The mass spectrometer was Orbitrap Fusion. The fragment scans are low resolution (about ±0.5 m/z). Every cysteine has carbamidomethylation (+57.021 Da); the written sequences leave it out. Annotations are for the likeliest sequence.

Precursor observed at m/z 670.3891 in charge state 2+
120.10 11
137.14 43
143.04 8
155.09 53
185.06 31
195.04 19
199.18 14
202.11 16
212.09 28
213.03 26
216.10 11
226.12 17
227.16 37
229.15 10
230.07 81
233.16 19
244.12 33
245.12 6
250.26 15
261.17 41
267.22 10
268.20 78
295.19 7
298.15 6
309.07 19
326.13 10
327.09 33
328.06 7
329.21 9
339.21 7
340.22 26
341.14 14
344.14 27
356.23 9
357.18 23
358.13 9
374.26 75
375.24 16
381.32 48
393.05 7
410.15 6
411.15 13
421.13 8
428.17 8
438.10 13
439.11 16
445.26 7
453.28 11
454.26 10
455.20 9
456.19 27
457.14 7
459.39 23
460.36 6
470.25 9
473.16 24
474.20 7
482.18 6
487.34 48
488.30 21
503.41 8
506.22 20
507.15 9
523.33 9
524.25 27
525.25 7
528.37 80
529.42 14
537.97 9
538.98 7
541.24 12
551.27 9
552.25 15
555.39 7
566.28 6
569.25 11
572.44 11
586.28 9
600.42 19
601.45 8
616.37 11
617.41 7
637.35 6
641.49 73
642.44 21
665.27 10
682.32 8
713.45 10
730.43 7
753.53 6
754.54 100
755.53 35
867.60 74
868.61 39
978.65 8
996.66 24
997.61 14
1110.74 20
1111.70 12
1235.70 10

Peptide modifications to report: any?
Yes. The peptide carries the following: a heavy SILAC label on K11.

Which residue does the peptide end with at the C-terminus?
Lysine (K).

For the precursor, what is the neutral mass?
Neutral mass: 1338.764 Da; formula: (m/z − 1.00728) × 2.

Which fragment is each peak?
155.09	y1 +K(+8.01)
268.20	y2 +L
381.32	y3 +I
528.37	y4 +F
641.49	y5 +L
754.54	y6 +L
867.60	y7 +L
996.66	y8 +E
1110.74	y9 +N
230.07	b2 +DN
344.14	b3 +N
473.16	b4 +E
586.28	b5 +L
137.14	y1-H2O
250.26	y2-H2O
978.65	y8-H2O
212.09	b2-H2O
326.13	b3-H2O
327.09	b3-NH3
456.19	b4-NH3
569.25	b5-NH3
682.32	b6-NH3
202.11	a2
445.26	a4
120.10	F immonium
457.14	b4-NH3 M+1
474.20	b4 M+1
529.42	y4 M+1
642.44	y5 M+1
755.53	y6 M+1
868.61	y7 M+1
997.61	y8 M+1
1111.70	y9 M+1

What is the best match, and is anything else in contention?
DNNELLLFILK(+8.01) [high]

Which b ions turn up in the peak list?
b2, b3, b4 and b5.

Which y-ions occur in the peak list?
y1, y2, y3, y4, y5, y6, y7, y8 and y9.

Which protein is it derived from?
DNA replication licensing factor MCM2 (MCM2, P49736), residues 827 to 837.